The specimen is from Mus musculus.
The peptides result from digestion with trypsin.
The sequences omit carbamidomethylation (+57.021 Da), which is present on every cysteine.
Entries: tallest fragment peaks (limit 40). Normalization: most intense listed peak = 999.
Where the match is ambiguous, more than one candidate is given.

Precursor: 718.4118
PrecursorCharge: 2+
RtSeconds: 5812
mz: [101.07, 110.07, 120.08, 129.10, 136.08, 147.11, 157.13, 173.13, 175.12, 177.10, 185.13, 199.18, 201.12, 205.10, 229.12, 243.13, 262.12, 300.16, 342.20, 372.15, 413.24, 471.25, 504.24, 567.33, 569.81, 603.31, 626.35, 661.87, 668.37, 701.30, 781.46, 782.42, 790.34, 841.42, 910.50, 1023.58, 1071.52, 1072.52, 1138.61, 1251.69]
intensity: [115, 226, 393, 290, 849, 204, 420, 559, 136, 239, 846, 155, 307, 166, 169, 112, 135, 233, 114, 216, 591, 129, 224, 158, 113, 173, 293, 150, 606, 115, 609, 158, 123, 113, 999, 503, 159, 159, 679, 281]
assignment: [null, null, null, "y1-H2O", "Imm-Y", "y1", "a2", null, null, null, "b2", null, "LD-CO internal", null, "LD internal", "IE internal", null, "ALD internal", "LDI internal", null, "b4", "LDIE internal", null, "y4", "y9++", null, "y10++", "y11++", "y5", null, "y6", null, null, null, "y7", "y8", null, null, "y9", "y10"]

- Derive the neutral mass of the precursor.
  (m/z − 1.00728) × 2 = 1434.809 Da.

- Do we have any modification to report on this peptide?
  Nope.

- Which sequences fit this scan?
  LALDIEITTYRK (0.99)